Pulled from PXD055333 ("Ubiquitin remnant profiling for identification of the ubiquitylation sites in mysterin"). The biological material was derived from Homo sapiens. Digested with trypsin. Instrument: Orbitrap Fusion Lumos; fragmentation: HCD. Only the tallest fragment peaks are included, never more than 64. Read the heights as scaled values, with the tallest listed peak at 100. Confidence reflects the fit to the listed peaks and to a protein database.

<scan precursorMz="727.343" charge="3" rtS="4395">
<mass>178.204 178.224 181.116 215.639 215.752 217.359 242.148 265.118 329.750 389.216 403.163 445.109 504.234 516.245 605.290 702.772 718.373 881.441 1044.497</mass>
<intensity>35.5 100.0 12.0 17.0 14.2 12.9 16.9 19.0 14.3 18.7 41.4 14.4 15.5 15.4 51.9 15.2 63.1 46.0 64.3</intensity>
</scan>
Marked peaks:
389.22,y3 +VDR
504.23,y4 +D
605.29,y5 +T
718.37,y6 +L
881.44,y7 +Y
1044.50,y8 +Y
403.16,b3-H2O
516.25,b4-H2O
265.12,a2
242.15,internal-QL
Interpretation: EYQLSDSAK(gg)YYLTDVDR
Confidence: highly likely
Protein match: Guanine nucleotide-binding protein subunit alpha-11 (GNA11, P29992)
Residues the ladder does not order: E1-K9, V15-R17